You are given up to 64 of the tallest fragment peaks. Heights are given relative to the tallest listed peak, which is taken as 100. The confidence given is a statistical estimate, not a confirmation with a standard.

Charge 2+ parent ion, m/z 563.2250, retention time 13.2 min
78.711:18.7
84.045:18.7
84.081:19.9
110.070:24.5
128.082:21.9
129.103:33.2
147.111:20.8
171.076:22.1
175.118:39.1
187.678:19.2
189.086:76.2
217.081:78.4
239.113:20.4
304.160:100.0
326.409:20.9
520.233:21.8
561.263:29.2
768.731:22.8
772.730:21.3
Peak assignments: y1+ 175.118, y2+ 304.160, y5+ 561.263, b2+ 217.081, a2+ 189.086, E-H2O immonium 84.045
Candidates, best first:
1. SESC(+57.02)TAADER (prob. 90%)
Molecular formula: C41H68N14O21S; Calculated mass: 1124.4404 Da; Matched intensity: 54%; Bonds covered: 4 of 9; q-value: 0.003; Residues the ladder does not order: S1-E2, S3-T5, A6-D8

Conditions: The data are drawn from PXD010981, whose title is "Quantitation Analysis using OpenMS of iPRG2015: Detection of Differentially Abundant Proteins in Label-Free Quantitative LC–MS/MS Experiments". The sample originates from Saccharomyces cerevisiae. Experimental condition: strain: S288c (ATCC 204508); material: tryptic digest of whole cells with spiked-in protein digests; spike-in mixture: sample 1. Digestion enzyme: trypsin. Spectra from Q Exactive, fragmentation method HCD.